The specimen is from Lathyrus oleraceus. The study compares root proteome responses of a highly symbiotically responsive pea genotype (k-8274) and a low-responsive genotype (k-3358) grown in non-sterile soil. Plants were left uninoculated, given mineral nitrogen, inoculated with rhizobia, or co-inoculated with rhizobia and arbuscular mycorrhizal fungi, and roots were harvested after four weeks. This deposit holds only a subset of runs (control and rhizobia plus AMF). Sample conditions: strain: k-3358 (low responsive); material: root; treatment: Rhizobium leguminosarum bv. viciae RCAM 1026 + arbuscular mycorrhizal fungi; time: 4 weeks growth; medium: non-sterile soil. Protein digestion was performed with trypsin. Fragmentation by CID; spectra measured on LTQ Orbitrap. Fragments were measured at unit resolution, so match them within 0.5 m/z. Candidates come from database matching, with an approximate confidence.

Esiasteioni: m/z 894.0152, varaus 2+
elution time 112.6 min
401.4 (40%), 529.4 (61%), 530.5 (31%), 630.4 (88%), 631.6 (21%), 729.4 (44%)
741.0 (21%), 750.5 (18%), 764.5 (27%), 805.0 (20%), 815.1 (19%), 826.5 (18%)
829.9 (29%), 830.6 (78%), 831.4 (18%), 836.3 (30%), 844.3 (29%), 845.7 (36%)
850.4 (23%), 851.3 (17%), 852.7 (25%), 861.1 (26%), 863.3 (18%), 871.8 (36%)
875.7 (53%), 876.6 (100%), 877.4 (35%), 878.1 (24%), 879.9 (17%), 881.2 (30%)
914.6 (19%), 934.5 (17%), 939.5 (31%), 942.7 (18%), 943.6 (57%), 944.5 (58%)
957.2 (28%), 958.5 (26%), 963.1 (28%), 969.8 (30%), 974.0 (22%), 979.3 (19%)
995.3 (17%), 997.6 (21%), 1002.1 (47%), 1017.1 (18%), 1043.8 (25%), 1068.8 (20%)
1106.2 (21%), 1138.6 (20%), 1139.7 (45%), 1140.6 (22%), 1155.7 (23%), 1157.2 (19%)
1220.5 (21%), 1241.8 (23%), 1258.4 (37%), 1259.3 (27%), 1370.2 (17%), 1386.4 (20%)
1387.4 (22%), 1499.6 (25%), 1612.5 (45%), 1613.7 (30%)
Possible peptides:
  SGVTATDLVLTVTQILR: near certain
Mods: none
Formula: C78H139N21O26
Explained intensity: 33%
Bond coverage: 9 of 16
From protein: Aconitate hydratase (KIW84_024425, A0A9D4YK54)
Taxon: Pisum sativum
Precursor neutral mass: 1786.016 Da
Stretches of unproven order: G2-D7, L8-V9, L16-R17
Interpreted peaks:
401.4  y3
529.4  y4
630.4  y5
631.6  y5 M+1
729.4  y6
826.5  b9-H2O
830.6  y7
831.4  y7 M+1
844.3  b9
850.4  y16++
939.5  b10-H2O
943.6  y8
1138.6  y10-NH3
1139.7  b12-H2O
1140.6  b12-H2O M+1
1155.7  y10
1499.6  b15